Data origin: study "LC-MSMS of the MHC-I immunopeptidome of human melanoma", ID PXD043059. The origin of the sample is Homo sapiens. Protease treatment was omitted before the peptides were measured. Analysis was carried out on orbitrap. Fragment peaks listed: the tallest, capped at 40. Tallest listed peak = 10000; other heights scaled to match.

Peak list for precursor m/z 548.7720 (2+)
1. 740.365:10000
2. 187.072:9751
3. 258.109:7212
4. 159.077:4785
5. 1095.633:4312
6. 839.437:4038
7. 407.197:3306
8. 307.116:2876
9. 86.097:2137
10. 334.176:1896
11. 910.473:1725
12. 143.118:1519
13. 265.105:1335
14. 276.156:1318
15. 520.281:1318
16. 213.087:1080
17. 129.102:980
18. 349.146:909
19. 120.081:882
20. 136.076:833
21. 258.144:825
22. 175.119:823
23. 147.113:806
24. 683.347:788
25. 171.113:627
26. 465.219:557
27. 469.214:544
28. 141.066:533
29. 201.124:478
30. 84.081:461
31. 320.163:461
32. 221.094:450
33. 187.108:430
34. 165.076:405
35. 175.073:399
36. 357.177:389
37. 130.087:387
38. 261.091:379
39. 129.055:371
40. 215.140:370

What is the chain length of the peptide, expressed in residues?
The peptide has 10 residues.

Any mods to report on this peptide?
None to report.

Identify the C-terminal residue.
Lysine, K.

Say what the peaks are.
y1 (147.113) | y2 (276.156) | y3 (407.197) | y4 (520.281) | y5 (683.347) | y6 (740.365) | y7 (839.437) | y8 (910.473) | b2 (187.072) | b3 (258.109) | b4 (357.177) | y1-H2O (129.102) | y1-NH3 (130.087) | y2-H2O (258.144) | a2 (159.077) | AV-CO internal (143.118) | AV internal (171.113) | GY internal (221.094) | ME internal (261.091) | VGY internal (320.163) | GYI internal (334.176) | GYIM internal (465.219) | imm. K-NH3 (84.081) | imm. L/I (86.097) | imm. Y (136.076)

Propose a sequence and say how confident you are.
DAAVGYIMEK
Confidence in the match: almost certain
Alternative assignments: none close

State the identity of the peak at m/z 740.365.
m/z 740.365 is labelled y6, which refers to the last 6 residues (GYIMEK), charge 1+.

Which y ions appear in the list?
y1, y2, y3, y4, y5, y6, y7 and y8.